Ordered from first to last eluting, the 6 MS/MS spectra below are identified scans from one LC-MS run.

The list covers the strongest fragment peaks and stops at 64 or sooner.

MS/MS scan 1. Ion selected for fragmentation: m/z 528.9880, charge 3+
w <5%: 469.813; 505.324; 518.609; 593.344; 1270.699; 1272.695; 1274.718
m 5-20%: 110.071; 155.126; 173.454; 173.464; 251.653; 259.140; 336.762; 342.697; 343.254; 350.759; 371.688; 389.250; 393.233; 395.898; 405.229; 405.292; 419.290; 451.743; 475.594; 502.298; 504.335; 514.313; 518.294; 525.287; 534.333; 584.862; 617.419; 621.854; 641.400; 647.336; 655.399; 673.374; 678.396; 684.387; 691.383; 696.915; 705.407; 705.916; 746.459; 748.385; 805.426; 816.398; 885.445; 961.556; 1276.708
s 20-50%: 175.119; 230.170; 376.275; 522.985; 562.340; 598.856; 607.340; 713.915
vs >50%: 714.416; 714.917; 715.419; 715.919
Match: (tmt)-LK(tmt)HTEEITR
ID confidence: 0.99
Other possibilities: n/a
PTMs: a TMT 6/10/11-plex tag on the N-terminus and a TMT 6/10/11-plex tag on K2; Error: +1.3 ppm; Protein: Dynein regulatory complex subunit 4 (GAS8, O95995); Residues the ladder does not order: none
Assigned peaks: [(110.07, "imm H"), (175.12, "y1"), (230.17, "whole tag"), (259.14, "y2-NH3"), (343.25, "b1"), (350.76, "b2²⁺"), (389.25, "y3"), (419.29, "b3²⁺"), (469.81, "b4²⁺"), (518.29, "y4"), (522.99, "precursor-H2O³⁺"), (534.33, "b5²⁺"), (598.86, "b6²⁺"), (621.85, "y8²⁺"), (647.34, "y5"), (655.40, "b7²⁺"), (696.92, "b8-H2O²⁺"), (705.92, "b8²⁺"), (748.39, "y6"), (885.45, "y7")]

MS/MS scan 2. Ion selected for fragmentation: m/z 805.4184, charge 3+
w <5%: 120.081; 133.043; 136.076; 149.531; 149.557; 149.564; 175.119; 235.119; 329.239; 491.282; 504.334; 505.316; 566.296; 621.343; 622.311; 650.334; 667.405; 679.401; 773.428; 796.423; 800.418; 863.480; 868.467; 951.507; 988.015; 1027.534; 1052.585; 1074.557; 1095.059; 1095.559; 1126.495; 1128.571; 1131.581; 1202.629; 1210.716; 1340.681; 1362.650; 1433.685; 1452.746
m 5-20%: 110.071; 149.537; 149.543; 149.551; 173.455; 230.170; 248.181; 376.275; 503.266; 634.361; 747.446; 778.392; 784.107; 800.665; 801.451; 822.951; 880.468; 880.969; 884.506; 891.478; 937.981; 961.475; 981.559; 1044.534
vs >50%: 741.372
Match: (tmt)-VWSQAC(cam)LGAC(cam)APHLEEK(tmt)
ID confidence: 0.99
Other possibilities: n/a
PTMs: a TMT 6/10/11-plex tag on the N-terminus, carbamidomethylation on C6, carbamidomethylation on C10 and a TMT 6/10/11-plex tag on K17; Error: +1.9 ppm; Protein: Xylulose kinase (XYLB, O75191); Residues the ladder does not order: W2-A5
Assigned peaks: [(110.07, "imm H"), (133.04, "imm C(cam)"), (230.17, "whole tag"), (329.24, "b1"), (376.28, "y1"), (491.28, "y6²⁺"), (505.32, "y2"), (634.36, "y3"), (747.45, "y4"), (801.45, "b5"), (884.51, "y5"), (961.48, "b6"), (981.56, "y6"), (1052.59, "y7"), (1074.56, "b7"), (1131.58, "b8"), (1202.63, "b9"), (1340.68, "y10"), (1362.65, "b10"), (1433.69, "b11")]

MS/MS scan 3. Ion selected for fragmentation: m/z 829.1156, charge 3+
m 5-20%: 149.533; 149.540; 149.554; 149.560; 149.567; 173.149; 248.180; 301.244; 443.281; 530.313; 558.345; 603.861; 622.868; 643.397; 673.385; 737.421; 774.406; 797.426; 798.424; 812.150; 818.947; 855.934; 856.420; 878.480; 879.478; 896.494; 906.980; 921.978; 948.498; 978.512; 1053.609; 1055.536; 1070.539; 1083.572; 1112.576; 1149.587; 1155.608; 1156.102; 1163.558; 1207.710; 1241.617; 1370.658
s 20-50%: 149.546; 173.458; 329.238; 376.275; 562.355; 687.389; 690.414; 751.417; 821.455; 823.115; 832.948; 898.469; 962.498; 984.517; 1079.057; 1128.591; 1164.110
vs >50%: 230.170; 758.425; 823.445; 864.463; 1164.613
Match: (tmt)-VNSLDK(tmt)EEQYMQWK(tmt)
ID confidence: 0.99
Other possibilities: n/a
PTMs: a TMT 6/10/11-plex tag on the N-terminus, a TMT 6/10/11-plex tag on K6 and a TMT 6/10/11-plex tag on K14; Error: -1.7 ppm; Protein: Cilia- and flagella-associated protein 44 (CFAP44, Q96MT7); Residues the ladder does not order: none
Assigned peaks: [(230.17, "whole tag"), (301.24, "a1"), (329.24, "b1"), (376.28, "y1"), (443.28, "b2"), (530.31, "b3"), (558.35, "b6²⁺"), (562.36, "y2"), (622.87, "b7²⁺"), (643.40, "b4"), (673.39, "y3-NH3"), (687.39, "b8²⁺"), (690.41, "y3"), (751.42, "b9²⁺"), (758.43, "b5"), (821.46, "y4"), (823.12, "precursor-H2O³⁺"), (823.45, "precursor-NH3³⁺"), (832.95, "b10²⁺"), (864.46, "y9²⁺"), (898.47, "b11²⁺"), (921.98, "y10²⁺"), (962.50, "b12²⁺"), (978.51, "y11²⁺"), (984.52, "y5"), (1055.54, "b13²⁺"), (1070.54, "y13-NH3²⁺"), (1079.06, "y13²⁺"), (1112.58, "y6"), (1241.62, "y7"), (1370.66, "y8")]

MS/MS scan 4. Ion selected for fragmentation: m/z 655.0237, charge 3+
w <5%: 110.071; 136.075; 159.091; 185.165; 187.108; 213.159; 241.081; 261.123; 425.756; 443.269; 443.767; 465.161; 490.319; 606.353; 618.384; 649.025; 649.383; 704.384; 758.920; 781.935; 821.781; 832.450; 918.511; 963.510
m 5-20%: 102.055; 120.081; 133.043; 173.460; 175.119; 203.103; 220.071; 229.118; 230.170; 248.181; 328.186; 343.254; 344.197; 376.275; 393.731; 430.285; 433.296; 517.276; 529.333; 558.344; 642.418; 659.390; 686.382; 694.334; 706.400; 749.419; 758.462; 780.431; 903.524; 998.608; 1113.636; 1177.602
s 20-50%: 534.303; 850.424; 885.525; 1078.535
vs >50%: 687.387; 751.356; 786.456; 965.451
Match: (tmt)-LSQEVVLDVGC(cam)PYVR
ID confidence: 0.99
Other possibilities: n/a
PTMs: a TMT 6/10/11-plex tag on the N-terminus and carbamidomethylation on C11; Error: +2.3 ppm; Protein: Alpha-mannosidase 2C1 (MAN2C1, Q9NTJ4); Residues the ladder does not order: P12-V14
Assigned peaks: [(102.06, "imm E"), (133.04, "imm C(cam)"), (136.08, "imm Y"), (175.12, "y1"), (185.17, "VL-CO internal"), (213.16, "VL internal"), (229.12, "EV internal"), (230.17, "whole tag"), (261.12, "PY internal"), (328.19, "EVV internal"), (343.25, "b1"), (430.29, "b2"), (517.28, "y4-NH3"), (534.30, "y4"), (558.34, "b3"), (659.39, "a4"), (687.39, "b4"), (694.33, "y5"), (751.36, "y6"), (758.46, "a5"), (786.46, "b5"), (850.42, "y7"), (885.53, "b6"), (965.45, "y8"), (998.61, "b7"), (1078.54, "y9"), (1113.64, "b8"), (1177.60, "y10")]

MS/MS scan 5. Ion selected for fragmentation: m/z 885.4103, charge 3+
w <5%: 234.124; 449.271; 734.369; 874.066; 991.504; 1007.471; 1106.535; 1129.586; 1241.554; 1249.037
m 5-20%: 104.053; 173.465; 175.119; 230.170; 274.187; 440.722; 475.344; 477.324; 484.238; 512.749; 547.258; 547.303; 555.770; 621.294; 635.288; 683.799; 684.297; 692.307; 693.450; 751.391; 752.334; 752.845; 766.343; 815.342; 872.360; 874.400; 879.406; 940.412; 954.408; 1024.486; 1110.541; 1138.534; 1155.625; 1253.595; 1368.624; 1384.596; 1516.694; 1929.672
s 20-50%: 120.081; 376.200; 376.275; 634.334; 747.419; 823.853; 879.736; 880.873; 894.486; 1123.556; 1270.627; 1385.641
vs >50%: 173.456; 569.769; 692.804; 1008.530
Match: (tmt)-RYSDESGNMDFDNFISC(cam)LVR
ID confidence: 0.99
Other possibilities: n/a
PTMs: a TMT 6/10/11-plex tag on the N-terminus and carbamidomethylation on C17; Error: -0.5 ppm; Protein: Calpain small subunit 1 (CAPNS1, P04632); Residues the ladder does not order: R1-D4, C17-L18
Assigned peaks: [(104.05, "imm M"), (120.08, "imm F"), (175.12, "y1"), (230.17, "whole tag"), (274.19, "y2"), (376.20, "b4²⁺"), (440.72, "b5²⁺"), (484.24, "b6²⁺"), (512.75, "b7²⁺"), (547.30, "y4"), (569.77, "b8²⁺"), (634.33, "y5"), (635.29, "b9²⁺"), (683.80, "b10-H2O²⁺"), (684.30, "b10-NH3²⁺"), (692.80, "b10²⁺"), (734.37, "b4-NH3"), (747.42, "y6"), (751.39, "b4"), (766.34, "b11²⁺"), (815.34, "b12-NH3²⁺"), (823.85, "b12²⁺"), (872.36, "b13-NH3²⁺"), (879.41, "precursor-H2O³⁺"), (879.74, "precursor-NH3³⁺"), (880.87, "b13²⁺"), (894.49, "y7"), (954.41, "b14²⁺"), (991.50, "y8-NH3"), (1007.47, "b7-NH3"), (1008.53, "y8"), (1024.49, "b7"), (1106.54, "y9-NH3"), (1110.54, "a8"), (1123.56, "y9"), (1138.53, "b8"), (1253.60, "y10-NH3"), (1270.63, "y10"), (1368.62, "y11-NH3"), (1384.60, "b10"), (1385.64, "y11"), (1516.69, "y12")]

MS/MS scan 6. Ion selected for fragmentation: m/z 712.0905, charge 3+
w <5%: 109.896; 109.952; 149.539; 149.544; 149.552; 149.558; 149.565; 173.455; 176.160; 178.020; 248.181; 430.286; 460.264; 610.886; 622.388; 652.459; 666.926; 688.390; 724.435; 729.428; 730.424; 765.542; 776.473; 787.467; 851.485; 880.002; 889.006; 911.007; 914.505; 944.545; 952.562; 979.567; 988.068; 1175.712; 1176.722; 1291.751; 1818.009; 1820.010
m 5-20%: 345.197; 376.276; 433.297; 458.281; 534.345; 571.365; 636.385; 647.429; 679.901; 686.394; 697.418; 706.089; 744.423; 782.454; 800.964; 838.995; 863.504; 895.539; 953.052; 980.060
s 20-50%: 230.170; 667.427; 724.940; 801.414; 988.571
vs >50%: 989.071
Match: (tmt)-DLLDDLK(tmt)SELTGK(tmt)
ID confidence: 0.99
Other possibilities: n/a
PTMs: a TMT 6/10/11-plex tag on the N-terminus, a TMT 6/10/11-plex tag on K7 and a TMT 6/10/11-plex tag on K13; Error: -0.2 ppm; Protein: Annexin A5 (ANXA5, P08758); Residues the ladder does not order: none
Assigned peaks: [(230.17, "whole tag"), (345.20, "b1"), (376.28, "y1"), (430.29, "a2"), (433.30, "y2"), (458.28, "b2"), (534.35, "y3"), (571.37, "b3"), (610.89, "y7²⁺"), (636.39, "b7²⁺"), (647.43, "y4"), (667.43, "y8²⁺"), (679.90, "b8²⁺"), (686.39, "b4"), (706.09, "precursor-H2O³⁺"), (724.94, "y9²⁺"), (744.42, "b9²⁺"), (776.47, "y5"), (782.45, "y10²⁺"), (800.96, "b10²⁺"), (801.41, "b5"), (839.00, "y11²⁺"), (851.49, "b11²⁺"), (863.50, "y6"), (880.00, "b12²⁺"), (895.54, "y12²⁺"), (914.51, "b6")]

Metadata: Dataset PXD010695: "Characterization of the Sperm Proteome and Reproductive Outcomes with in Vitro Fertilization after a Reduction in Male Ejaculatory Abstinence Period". Sampled organism(s): Homo sapiens. Sample details: material: sperm from semen; clinical group: normal. The digestion used trypsin. Instrument: Orbitrap Fusion (fragmentation by HCD).